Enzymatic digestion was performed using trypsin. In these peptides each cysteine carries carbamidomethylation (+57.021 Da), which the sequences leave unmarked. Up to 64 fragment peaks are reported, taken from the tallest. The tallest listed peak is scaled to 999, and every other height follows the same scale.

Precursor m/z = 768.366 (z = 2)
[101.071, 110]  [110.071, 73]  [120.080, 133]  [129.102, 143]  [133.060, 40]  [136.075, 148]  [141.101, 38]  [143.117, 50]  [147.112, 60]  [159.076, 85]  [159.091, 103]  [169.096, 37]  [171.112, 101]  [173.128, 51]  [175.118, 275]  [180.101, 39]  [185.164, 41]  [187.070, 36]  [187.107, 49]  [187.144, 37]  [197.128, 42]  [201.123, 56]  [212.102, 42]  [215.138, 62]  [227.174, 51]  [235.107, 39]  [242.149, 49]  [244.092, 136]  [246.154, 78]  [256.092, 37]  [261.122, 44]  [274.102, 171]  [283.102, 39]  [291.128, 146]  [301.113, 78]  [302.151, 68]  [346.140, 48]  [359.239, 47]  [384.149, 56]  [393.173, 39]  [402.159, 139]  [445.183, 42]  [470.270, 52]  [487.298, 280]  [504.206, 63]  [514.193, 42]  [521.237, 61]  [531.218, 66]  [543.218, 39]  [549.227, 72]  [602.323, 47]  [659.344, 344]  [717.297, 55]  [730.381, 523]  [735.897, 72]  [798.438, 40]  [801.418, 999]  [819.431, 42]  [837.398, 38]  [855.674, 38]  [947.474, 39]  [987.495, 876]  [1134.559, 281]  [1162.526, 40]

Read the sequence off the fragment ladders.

The precursor ion at m/z 768.366 carries charge 2+, so its neutral mass is 1534.717 Da.

We read the y series from the C-terminus, starting from water plus a proton (19.018):
y1 175.118: +156.100 = R
y2 246.154: +71.036 = A
y3 359.239: +113.085 = L/I
y4 487.298: +128.059 = Q
y5 602.323: +115.025 = D
y6 659.344: +57.021 = G
y7 730.381: +71.037 = A
y8 801.418: +71.037 = A
y9 987.495: +186.077 = W
y10 1134.559: +147.064 = F
From the last y ion up to MH+: 401.17 = a gap of unknown composition

b series, N-terminal end first, starting from the mass of a proton (1.007):
b2 159.076: +158.069 = possibly A + S, or G + T
b3 274.102: +115.026 = D
b4 402.159: +128.057 = Q
b5 549.227: +147.068 = F

So far the sequence reads <gap 158.069>DQFWAAGDQLAR, with masses in place of the unread parts. Each L may be isoleucine.

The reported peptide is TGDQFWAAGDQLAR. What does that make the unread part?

- TG: calculated 158.069, observed 158.069
Whole peptide: calculated 1534.716 Da, measured 1534.717.

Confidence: 99%
Fragment matches: 175.118 -> y1, 246.154 -> y2, 359.239 -> y3, 487.298 -> y4, 602.323 -> y5, 659.344 -> y6, 730.381 -> y7, 801.418 -> y8, 987.495 -> y9, 1134.559 -> y10, 159.076 -> b2, 274.102 -> b3, 402.159 -> b4, 549.227 -> b5, 470.270 -> y4-NH3, 256.092 -> b3-H2O, 384.149 -> b4-H2O, 531.218 -> b5-H2O, 717.297 -> b6-H2O, 242.149 -> int(QL), 244.092 -> int(DQ), 301.113 -> int(GDQ), 101.071 -> Imm-Q, 120.080 -> Imm-F, 159.091 -> Imm-W